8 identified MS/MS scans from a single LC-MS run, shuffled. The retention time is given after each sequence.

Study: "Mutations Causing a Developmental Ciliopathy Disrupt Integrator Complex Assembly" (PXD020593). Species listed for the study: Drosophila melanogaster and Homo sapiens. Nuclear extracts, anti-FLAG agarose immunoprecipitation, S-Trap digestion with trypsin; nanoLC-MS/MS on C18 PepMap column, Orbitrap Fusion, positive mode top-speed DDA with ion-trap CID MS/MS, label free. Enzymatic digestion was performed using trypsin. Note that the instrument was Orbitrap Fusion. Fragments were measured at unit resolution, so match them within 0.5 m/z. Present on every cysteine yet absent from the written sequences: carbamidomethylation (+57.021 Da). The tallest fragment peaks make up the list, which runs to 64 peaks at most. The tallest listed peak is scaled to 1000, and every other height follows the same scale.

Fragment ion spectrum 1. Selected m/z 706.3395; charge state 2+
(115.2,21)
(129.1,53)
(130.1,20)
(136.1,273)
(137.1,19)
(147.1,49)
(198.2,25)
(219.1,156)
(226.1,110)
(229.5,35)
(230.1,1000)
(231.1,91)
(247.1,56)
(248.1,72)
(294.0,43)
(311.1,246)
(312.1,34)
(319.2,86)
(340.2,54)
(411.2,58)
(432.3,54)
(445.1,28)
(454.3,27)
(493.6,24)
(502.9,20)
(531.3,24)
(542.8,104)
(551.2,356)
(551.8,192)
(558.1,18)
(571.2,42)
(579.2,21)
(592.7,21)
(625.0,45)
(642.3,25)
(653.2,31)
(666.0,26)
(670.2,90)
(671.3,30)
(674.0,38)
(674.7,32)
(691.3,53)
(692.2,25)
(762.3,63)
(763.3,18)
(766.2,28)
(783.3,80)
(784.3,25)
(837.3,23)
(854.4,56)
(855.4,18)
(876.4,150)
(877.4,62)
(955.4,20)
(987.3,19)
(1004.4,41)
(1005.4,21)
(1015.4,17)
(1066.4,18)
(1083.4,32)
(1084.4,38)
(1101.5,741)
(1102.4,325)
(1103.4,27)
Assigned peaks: 129.1 -> y1-H2O; 147.1 -> y1; 230.1 -> y2-H2O; 248.1 -> y2; 311.1 -> b2; 319.2 -> y3; 432.3 -> y4; 502.9 -> y9²⁺; 531.3 -> y5; 551.2 -> y10²⁺; 691.3 -> y6; 692.2 -> y6 isotope; 762.3 -> y7; 763.3 -> y7 isotope; 876.4 -> y8; 877.4 -> y8 isotope; 1004.4 -> y9; 1005.4 -> y9 isotope; 1083.4 -> y10-H2O; 1084.4 -> y10-NH3; 1101.5 -> y10; 1102.4 -> y10 isotope
What it could be: {"YM(+15.99)PQNACVIATK": "very strong, 99%"}
tR = 15.1 min

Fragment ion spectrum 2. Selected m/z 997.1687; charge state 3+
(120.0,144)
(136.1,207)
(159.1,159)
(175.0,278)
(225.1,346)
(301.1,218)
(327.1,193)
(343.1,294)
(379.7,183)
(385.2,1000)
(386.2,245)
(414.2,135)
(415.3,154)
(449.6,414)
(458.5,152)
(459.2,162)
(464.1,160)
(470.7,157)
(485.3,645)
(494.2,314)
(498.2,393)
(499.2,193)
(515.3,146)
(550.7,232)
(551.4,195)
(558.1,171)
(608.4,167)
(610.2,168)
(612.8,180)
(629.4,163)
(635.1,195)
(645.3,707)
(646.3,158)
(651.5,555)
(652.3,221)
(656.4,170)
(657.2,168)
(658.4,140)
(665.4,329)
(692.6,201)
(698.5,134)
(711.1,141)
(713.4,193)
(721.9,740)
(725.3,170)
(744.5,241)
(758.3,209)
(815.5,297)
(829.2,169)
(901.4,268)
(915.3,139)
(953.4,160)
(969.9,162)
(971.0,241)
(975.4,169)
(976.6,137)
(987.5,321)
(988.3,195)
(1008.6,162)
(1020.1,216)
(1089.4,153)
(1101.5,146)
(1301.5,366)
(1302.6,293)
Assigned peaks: 120.0 -> imm F; 175.0 -> y1; 225.1 -> b2; 379.7 -> b7²⁺; 385.2 -> y3; 386.2 -> y3 isotope; 415.3 -> b8²⁺; 494.2 -> b10²⁺; 498.2 -> y4; 550.7 -> b11²⁺; 608.4 -> b12²⁺; 629.4 -> b6; 645.3 -> y5; 646.3 -> y5 isotope; 651.5 -> y11²⁺; 656.4 -> b13-H2O²⁺; 665.4 -> b13²⁺; 721.9 -> b14²⁺; 744.5 -> y6; 758.3 -> b7; 815.5 -> y7; 829.2 -> b8; 975.4 -> y8; 987.5 -> b10; 988.3 -> b10 isotope; 1089.4 -> y9; 1301.5 -> y11; 1302.6 -> y11 isotope
What it could be: {"HSPPPLEASALDNIVM(+15.99)PDNCAVFLPLR": "very strong, 99%"}
tR = 33.2 min

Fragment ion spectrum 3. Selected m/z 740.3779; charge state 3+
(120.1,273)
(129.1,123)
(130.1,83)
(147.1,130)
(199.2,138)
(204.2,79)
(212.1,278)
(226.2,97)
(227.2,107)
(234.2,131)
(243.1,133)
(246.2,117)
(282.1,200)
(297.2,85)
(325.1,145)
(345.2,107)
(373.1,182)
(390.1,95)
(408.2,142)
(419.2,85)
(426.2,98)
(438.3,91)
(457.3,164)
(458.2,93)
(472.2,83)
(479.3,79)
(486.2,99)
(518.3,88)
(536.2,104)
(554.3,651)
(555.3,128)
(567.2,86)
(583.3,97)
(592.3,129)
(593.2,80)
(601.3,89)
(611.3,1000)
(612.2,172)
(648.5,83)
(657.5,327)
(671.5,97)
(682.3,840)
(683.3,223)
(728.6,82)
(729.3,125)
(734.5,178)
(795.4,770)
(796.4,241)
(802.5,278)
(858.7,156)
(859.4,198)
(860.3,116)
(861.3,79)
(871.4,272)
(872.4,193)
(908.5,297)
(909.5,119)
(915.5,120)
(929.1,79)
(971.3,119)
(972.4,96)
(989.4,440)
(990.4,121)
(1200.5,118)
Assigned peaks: 120.1 -> imm F; 129.1 -> y1-H2O; 147.1 -> y1; 226.2 -> b2-NH3; 243.1 -> b2; 246.2 -> y2; 345.2 -> y3; 373.1 -> b3-NH3; 390.1 -> b3; 671.5 -> y12²⁺; 729.3 -> y13²⁺; 734.5 -> prec-H2O³⁺; 802.5 -> y14²⁺; 859.4 -> y15²⁺; 871.4 -> y8; 872.4 -> y8 isotope; 915.5 -> y16²⁺; 929.1 -> b16-H2O²⁺; 989.4 -> y17²⁺
What it could be: {"QNFLLFDMTTHPLSDNVVK": "very strong, 98%"}
tR = 30.6 min

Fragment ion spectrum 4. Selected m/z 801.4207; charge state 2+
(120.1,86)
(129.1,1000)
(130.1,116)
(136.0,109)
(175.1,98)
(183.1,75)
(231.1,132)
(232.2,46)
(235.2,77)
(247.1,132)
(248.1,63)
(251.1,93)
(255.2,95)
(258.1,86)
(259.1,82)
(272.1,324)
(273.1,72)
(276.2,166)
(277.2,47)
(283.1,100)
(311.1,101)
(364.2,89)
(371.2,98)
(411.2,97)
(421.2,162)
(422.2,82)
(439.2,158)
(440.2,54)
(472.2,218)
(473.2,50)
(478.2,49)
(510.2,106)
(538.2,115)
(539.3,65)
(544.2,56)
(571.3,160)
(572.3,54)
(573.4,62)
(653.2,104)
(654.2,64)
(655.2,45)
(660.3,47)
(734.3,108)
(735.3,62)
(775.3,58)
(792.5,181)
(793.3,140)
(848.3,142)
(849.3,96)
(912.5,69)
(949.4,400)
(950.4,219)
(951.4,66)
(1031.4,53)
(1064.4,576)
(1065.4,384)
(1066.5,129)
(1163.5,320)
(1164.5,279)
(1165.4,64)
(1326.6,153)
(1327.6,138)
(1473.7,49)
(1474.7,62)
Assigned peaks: 120.1 -> imm F; 136.0 -> imm Y; 175.1 -> y1; 255.2 -> y2-NH3; 258.1 -> b2-H2O; 272.1 -> y2; 276.2 -> b2; 371.2 -> y3; 411.2 -> a3; 421.2 -> b3-H2O; 439.2 -> b3; 440.2 -> b3 isotope; 472.2 -> y4; 473.2 -> y4 isotope; 510.2 -> a4; 538.2 -> b4; 571.3 -> y5; 572.3 -> y5 isotope; 573.4 -> y10-H2O²⁺; 653.2 -> b5; 734.3 -> y6; 735.3 -> y6 isotope; 792.5 -> prec-H2O²⁺; 848.3 -> y7; 849.3 -> y7 isotope; 949.4 -> y8; 950.4 -> y8 isotope; 1031.4 -> b8; 1064.4 -> y9; 1065.4 -> y9 isotope; 1163.5 -> y10; 1164.5 -> y10 isotope; 1326.6 -> y11; 1327.6 -> y11 isotope; 1473.7 -> y12
What it could be: {"KFYVDTNYVTVPR": "very strong, 99%"}
tR = 21.5 min

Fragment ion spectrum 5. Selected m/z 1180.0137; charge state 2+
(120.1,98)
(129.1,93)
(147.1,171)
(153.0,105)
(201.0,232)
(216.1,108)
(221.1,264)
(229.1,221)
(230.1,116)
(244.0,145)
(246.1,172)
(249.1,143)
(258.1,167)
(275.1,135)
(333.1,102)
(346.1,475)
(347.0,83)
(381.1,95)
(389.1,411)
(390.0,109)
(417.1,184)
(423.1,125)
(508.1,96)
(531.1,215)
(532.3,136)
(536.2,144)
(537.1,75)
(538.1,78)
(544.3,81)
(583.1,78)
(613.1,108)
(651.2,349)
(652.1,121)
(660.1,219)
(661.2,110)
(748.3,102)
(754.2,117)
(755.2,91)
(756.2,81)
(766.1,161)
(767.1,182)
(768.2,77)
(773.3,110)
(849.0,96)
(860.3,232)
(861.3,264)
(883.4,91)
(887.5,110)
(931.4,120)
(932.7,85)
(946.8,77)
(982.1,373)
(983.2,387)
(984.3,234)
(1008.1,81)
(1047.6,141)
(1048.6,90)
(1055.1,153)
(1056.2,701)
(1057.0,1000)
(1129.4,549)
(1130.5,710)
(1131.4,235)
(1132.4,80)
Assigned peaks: 120.1 -> imm F; 129.1 -> y1-H2O; 147.1 -> y1; 221.1 -> a2; 249.1 -> b2; 258.1 -> y2-NH3; 275.1 -> y2; 346.1 -> y3 or b3; 417.1 -> y4; 531.1 -> y5; 660.1 -> y6; 661.2 -> y6 isotope; 766.1 -> b6-H2O; 773.3 -> y7; 860.3 -> y8; 931.4 -> y9; 1056.2 -> y19²⁺; 1129.4 -> y11
What it could be: {"TFPMCFDDTDPTASLENAAQK": "very strong, 99%"}
tR = 29.6 min

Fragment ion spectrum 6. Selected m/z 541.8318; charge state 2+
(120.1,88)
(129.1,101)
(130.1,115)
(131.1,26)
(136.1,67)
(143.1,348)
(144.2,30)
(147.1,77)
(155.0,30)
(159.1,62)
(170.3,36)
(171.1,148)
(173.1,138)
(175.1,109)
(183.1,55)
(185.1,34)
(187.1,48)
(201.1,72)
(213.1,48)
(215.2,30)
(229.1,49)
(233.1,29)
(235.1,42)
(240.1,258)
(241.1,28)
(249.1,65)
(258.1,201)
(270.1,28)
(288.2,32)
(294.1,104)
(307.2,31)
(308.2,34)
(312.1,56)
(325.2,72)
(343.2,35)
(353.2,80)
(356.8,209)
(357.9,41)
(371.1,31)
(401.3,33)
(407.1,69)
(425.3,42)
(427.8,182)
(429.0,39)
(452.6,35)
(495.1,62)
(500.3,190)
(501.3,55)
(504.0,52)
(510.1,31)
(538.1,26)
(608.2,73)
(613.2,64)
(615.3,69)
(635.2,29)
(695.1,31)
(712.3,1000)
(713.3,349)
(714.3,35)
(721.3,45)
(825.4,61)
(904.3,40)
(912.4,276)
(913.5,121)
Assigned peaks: 143.1 -> a2; 171.1 -> b2; 175.1 -> y1; 240.1 -> b3-H2O; 258.1 -> b3; 270.1 -> y2-H2O; 288.2 -> y2; 343.2 -> a4; 353.2 -> b4-H2O; 356.8 -> y6²⁺; 371.1 -> b4; 401.3 -> y3; 500.3 -> y4; 501.3 -> y4 isotope; 615.3 -> y5; 712.3 -> y6; 713.3 -> y6 isotope; 825.4 -> y7; 912.4 -> y8; 913.5 -> y8 isotope
What it could be: {"GISIPDVILR": "very strong, 99%"}
tR = 28.7 min

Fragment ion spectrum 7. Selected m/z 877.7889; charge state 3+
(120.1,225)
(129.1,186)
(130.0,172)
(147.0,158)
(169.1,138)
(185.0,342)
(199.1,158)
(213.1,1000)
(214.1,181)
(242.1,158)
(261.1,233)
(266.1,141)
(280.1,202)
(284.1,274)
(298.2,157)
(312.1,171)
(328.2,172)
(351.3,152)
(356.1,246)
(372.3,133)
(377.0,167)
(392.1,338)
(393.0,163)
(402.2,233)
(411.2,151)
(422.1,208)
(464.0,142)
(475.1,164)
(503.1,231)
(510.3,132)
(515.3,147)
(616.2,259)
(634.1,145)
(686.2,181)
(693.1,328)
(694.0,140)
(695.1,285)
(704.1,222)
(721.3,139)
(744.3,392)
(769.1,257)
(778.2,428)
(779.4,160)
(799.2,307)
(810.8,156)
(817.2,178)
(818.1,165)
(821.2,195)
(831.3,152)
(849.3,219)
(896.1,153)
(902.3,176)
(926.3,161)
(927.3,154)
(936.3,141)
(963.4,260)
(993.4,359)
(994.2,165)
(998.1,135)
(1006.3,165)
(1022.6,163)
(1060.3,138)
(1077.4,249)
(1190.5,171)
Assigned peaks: 120.1 -> imm F; 129.1 -> y1-H2O; 147.0 -> y1; 185.0 -> a2; 213.1 -> b2; 261.1 -> y2; 284.1 -> a3; 312.1 -> b3; 392.1 -> y3; 510.3 -> a5; 616.2 -> y5-H2O; 634.1 -> y5; 721.3 -> y6; 778.2 -> y7 or b13²⁺; 831.3 -> y8-H2O; 849.3 -> y8; 963.4 -> y9; 1077.4 -> y10; 1190.5 -> y11
What it could be: {"LVVPEEFLQICLLNNAGSEIMNK": "very strong, 99%"}
tR = 38.1 min

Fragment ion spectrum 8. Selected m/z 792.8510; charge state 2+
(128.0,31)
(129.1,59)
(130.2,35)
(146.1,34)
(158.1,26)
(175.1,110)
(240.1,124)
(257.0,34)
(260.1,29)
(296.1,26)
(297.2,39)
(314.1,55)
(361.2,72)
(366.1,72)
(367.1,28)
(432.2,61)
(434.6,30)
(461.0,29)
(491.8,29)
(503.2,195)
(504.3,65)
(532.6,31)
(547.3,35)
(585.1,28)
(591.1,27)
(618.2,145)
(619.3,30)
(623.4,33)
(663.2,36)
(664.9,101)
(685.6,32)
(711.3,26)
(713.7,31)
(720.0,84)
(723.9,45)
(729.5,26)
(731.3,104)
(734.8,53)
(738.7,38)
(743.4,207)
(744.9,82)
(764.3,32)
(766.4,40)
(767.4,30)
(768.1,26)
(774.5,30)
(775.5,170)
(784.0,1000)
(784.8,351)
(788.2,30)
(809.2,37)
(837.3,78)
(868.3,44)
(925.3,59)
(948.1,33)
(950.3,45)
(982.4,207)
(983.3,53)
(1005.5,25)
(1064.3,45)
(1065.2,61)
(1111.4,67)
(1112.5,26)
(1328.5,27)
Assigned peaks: 158.1 -> y1-NH3; 175.1 -> y1; 240.1 -> b2-NH3; 257.0 -> b2; 296.1 -> b3-H2O; 314.1 -> b3; 361.2 -> y2; 432.2 -> y3; 491.8 -> y9²⁺; 503.2 -> y4; 504.3 -> y4 isotope; 585.1 -> b5-H2O; 618.2 -> y5; 619.3 -> y5 isotope; 664.9 -> y12²⁺; 731.3 -> y6; 784.0 -> prec-H2O²⁺; 837.3 -> b8-NH3; 868.3 -> y7; 925.3 -> y8; 950.3 -> b9-NH3; 982.4 -> y9; 983.3 -> y9 isotope; 1064.3 -> b10-H2O; 1065.2 -> b10-NH3; 1111.4 -> y10; 1112.5 -> y10 isotope; 1328.5 -> y12
What it could be: {"QQGCEGGHLDAAWR": "very strong, 99%"}
tR = 14.1 min